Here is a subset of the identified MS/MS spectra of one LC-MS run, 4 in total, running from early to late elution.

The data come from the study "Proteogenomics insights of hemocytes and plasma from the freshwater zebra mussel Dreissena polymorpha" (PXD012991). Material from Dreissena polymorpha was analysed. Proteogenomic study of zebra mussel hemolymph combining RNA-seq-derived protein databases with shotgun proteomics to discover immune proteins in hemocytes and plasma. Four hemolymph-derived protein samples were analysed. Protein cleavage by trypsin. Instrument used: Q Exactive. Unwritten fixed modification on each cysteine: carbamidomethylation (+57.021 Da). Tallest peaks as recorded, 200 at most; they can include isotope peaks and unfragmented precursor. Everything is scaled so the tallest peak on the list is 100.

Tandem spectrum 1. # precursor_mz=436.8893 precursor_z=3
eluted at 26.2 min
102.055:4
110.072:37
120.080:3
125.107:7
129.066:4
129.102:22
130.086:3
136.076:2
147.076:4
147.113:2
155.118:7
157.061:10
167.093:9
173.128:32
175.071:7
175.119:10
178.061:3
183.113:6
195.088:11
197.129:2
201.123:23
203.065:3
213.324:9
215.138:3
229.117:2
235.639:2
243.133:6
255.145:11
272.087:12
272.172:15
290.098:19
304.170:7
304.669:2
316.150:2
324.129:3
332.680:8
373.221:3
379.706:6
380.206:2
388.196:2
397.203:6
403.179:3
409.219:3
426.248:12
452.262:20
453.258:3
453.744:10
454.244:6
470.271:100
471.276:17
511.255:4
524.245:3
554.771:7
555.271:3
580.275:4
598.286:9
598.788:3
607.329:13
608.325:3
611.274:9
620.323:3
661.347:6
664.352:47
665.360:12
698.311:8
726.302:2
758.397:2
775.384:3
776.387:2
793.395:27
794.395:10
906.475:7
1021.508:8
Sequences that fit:
* LSSDLEGHPTPR | 0.99
Ions assigned:
mz,ion
175.119,y(1)
272.172,y(2)
373.221,y(3)
470.271,y(4)
235.639,y(4)^2
607.329,y(5)
304.170,y(5)^2
664.352,y(6)
332.680,y(6)^2
793.395,y(7)
397.203,y(7)^2
906.475,y(8)
453.744,y(8)^2
1021.508,y(9)
511.255,y(9)^2
554.771,y(10)^2
598.286,y(11)^2
201.123,b(2)
403.179,b(4)
255.145,y(2)-17
452.262,y(4)-18
775.384,y(7)-18
388.196,y(7)-18^2
183.113,b(2)-18
173.128,a(2)
147.076,internal SS-28
157.061,internal SS-18
167.093,internal GH-28
175.071,internal SS
195.088,internal GH
203.065,internal SD
215.138,internal LE-28
229.117,internal DL
243.133,internal LE
272.087,internal SSD-18
290.098,internal SSD
316.150,internal SDL
324.129,internal EGH
102.055,E immonium
110.072,H immonium
304.669,y(5)^2 M+1
454.244,y(8)^2 M+1
471.276,y(4) M+1
555.271,y(10)^2 M+1
598.788,y(11)^2 M+1
665.360,y(6) M+1
776.387,y(7)-18 M+1
794.395,y(7) M+1

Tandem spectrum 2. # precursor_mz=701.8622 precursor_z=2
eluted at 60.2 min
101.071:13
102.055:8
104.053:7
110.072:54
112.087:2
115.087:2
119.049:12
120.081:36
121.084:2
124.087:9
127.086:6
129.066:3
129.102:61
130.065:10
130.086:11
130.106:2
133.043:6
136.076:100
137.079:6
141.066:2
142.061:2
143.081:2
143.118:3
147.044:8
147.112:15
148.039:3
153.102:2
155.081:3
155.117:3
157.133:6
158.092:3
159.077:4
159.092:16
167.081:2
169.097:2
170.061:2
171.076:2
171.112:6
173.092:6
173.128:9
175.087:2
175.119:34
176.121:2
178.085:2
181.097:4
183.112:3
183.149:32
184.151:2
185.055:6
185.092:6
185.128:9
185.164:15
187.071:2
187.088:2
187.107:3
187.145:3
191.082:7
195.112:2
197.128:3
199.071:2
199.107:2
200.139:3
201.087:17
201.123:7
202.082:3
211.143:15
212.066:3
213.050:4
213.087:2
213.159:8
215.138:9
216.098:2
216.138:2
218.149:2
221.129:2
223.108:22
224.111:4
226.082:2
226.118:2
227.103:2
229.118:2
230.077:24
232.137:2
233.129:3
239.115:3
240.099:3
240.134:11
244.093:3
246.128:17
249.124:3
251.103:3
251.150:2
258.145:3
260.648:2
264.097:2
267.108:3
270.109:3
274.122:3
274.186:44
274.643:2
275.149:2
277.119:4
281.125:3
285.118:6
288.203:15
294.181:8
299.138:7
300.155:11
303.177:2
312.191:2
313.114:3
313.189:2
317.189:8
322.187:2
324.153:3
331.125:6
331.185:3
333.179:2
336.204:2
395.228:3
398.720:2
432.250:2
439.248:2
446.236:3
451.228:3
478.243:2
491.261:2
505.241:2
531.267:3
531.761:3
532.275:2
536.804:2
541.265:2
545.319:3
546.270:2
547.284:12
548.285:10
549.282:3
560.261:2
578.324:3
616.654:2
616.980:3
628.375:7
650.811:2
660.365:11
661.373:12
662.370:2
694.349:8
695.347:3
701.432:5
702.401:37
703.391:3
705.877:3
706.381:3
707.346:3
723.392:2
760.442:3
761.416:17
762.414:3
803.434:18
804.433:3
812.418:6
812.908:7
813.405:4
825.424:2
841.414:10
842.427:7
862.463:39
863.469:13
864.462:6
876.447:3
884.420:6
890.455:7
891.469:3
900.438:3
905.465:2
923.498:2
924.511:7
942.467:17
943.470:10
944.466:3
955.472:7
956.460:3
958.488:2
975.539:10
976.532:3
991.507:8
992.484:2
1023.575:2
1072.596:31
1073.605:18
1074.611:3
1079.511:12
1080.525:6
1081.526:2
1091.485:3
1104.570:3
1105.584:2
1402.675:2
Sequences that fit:
* DNTPITTITGDVR | 0.99
Ions assigned:
mz,ion
175.119,y(1)
274.186,y(2)
446.236,y(4)
547.284,y(5)
660.365,y(6)
761.416,y(7)
862.463,y(8)
975.539,y(9)
1072.596,y(10)
536.804,y(10)^2
230.077,b(2)
331.125,b(3)
541.265,b(5)
158.092,y(1)-17
578.324,y(11)-18^2
212.066,b(2)-18
213.050,b(2)-17
313.114,b(3)-18
202.082,a(2)
294.181,internal TPI-18
312.191,internal TPI
112.087,R-17 immonium
176.121,y(1) M+1
762.414,y(7) M+1
863.469,y(8) M+1
1073.605,y(10) M+1
1074.611,y(10) M+2

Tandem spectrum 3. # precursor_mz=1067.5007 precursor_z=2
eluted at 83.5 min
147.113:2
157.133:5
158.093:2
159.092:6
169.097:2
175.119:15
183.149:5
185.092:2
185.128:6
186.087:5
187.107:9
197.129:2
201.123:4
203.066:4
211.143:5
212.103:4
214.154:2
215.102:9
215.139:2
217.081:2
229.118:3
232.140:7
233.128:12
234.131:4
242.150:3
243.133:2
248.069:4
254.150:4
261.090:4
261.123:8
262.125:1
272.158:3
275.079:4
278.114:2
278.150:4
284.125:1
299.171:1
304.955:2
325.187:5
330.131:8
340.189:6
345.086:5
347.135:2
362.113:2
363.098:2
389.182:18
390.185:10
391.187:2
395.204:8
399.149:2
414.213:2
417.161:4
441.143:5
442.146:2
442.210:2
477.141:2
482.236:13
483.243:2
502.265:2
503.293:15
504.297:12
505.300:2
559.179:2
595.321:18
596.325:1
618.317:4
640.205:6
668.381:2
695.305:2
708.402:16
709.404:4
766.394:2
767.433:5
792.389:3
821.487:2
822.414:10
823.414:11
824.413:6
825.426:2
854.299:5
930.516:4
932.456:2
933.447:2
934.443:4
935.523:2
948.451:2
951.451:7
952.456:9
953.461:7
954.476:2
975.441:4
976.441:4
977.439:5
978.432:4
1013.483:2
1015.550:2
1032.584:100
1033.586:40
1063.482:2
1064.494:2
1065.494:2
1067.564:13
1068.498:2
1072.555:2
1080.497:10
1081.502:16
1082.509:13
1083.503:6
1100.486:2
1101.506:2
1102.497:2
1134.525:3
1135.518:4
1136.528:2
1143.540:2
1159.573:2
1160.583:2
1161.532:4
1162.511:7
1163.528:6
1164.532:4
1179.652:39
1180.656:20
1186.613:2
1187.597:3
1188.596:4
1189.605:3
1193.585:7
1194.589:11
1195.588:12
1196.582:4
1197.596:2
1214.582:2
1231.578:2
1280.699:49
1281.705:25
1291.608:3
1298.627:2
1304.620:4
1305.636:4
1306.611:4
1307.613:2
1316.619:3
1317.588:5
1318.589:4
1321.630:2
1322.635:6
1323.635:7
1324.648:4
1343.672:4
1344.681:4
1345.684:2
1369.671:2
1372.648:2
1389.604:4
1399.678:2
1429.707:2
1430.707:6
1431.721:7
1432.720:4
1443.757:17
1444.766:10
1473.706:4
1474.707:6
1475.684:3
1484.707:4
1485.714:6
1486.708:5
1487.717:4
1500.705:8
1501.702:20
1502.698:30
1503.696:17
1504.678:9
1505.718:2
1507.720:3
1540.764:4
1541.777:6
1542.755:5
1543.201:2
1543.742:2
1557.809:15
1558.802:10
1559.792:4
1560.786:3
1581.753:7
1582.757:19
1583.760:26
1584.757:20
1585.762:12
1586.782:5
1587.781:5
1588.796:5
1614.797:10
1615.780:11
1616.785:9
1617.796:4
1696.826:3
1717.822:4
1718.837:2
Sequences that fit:
* DVDSCNYTFPNIILSGYR | 0.99
Ions assigned:
mz,ion
175.119,y(1)
395.204,y(3)
482.236,y(4)
595.321,y(5)
708.402,y(6)
821.487,y(7)
935.523,y(8)
1032.584,y(9)
1179.652,y(10)
1280.699,y(11)
1443.757,y(12)
1557.809,y(13)
1717.822,y(14)
215.102,b(2)
330.131,b(3)
417.161,b(4)
854.299,b(7)
158.093,y(1)-17
1015.550,y(9)-17
951.451,y(16)-18^2
399.149,b(4)-18
559.179,b(5)-18
187.107,a(2)
325.187,internal PNI
345.086,internal DSC-18
362.113,internal SCN
363.098,internal DSC
477.141,internal DSCN
483.243,y(4) M+1
596.325,y(5) M+1
709.404,y(6) M+1
1033.586,y(9) M+1
1180.656,y(10) M+1
1281.705,y(11) M+1
1444.766,y(12) M+1
1558.802,y(13) M+1
1559.792,y(13) M+2
1560.786,y(13) M+3
1718.837,y(14) M+1

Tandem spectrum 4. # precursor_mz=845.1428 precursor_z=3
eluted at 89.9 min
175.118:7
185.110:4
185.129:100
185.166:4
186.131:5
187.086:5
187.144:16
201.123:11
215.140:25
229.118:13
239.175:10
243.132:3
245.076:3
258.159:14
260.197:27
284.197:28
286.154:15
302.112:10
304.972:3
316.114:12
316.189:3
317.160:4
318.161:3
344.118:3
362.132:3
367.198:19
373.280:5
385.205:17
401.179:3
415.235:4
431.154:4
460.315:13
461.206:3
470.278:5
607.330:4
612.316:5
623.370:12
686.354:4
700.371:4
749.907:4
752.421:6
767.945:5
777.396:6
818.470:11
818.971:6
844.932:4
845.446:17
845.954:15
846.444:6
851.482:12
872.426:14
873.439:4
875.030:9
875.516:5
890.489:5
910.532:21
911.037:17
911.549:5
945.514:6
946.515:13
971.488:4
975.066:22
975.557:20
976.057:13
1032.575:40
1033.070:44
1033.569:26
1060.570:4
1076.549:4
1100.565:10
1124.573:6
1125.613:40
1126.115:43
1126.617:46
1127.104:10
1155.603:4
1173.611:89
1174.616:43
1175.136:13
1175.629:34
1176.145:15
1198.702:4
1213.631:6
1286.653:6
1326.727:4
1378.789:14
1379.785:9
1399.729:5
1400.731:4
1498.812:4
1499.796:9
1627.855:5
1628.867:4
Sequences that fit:
* ALVWDEALTRPFGLIVEYSLLK | 0.99
Ions assigned:
mz,ion
260.197,y(2)
373.280,y(3)
187.144,y(3)^2
460.315,y(4)
623.370,y(5)
752.421,y(6)
851.482,y(7)
1378.789,y(12)
767.945,y(13)^2
818.470,y(14)^2
875.030,y(15)^2
910.532,y(16)^2
975.066,y(17)^2
1032.575,y(18)^2
1125.613,y(19)^2
1175.136,y(20)^2
185.129,b(2)
284.197,b(3)
470.278,b(4)
1155.603,b(10)
1399.729,b(12)
700.371,b(12)^2
201.123,internal SL
215.140,internal LT
229.118,internal VE
245.076,internal DE
258.159,internal VW-28
286.154,internal VW
302.112,internal WD
316.114,internal DEA
401.179,internal VWD
415.235,internal PFGL
431.154,internal WDE
186.131,b(2) M+1
818.971,y(14)^2 M+1
911.037,y(16)^2 M+1
1033.070,y(18)^2 M+1
1033.569,y(18)^2 M+2
1126.115,y(19)^2 M+1
1126.617,y(19)^2 M+2
1175.629,y(20)^2 M+1
1379.785,y(12) M+1
1400.731,b(12) M+1